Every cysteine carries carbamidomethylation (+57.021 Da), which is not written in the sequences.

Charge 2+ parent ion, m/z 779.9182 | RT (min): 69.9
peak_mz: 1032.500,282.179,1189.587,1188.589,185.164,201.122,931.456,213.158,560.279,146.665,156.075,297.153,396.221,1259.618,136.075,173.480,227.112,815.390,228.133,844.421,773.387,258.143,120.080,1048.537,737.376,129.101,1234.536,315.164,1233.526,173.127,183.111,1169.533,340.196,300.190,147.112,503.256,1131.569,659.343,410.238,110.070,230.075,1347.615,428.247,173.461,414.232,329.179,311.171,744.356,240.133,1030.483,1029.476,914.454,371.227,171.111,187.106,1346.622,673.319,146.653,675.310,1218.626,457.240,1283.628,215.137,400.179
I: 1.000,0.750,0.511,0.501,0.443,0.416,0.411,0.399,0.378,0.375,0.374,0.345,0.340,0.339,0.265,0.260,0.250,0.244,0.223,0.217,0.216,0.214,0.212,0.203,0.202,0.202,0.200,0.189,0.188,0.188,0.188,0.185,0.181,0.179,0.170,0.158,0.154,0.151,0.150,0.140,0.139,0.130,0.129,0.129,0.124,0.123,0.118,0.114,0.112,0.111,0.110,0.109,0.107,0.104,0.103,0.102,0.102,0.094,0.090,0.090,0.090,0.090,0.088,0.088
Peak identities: y1 +H 156.075 | y2 +A 227.112 | y3 +L 340.196 | y4 +Y 503.256 | y5 +G 560.279 | y6 +V 659.343 | y7 +N 773.387 | y8 +A 844.421 | y9 +S 931.456 | y10 +T 1032.500 | y11 +V 1131.569 | y12 +G 1188.589 | y13 +A 1259.618 | b2 +IS 201.122 | b3 +V 300.190 | b4 +A 371.227 | b5 +G 428.247 | b2-H2O 183.111 | b3-H2O 282.179 | b5-H2O 410.238 | a2 173.127 | internal VA 171.111 | internal SV 187.106 | internal VAG 228.133 | internal SVA-H2O 240.133 | internal SVA 258.143 | internal SVAG 315.164 | internal AGVT 329.179 | Imm-H 110.070 | Imm-Y 136.075 | y12 isotope 1189.587
Top hit: ISVAGVTSANVGYLAH
Confidence: 99%
PTMs: none | Molecular formula: C69H111N19O22 | Calculated mass: 1557.8151 Da | Precursor error: +4.3 ppm | Share of listed intensity explained: 59% | Cleavages seen: 14 of 15 | Neutral mass: 1557.822 Da | Termini: one end was not made by the enzyme | Stretches of unproven order: I1-S2

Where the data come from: This one is from Labeo rohita. Experimental condition: material: intestine tissue; treatment: vehicle (PBS injection); time: 48 hours post infection. Protease used: trypsin. Spectra were acquired by HCD fragmentation; the instrument was Orbitrap Fusion.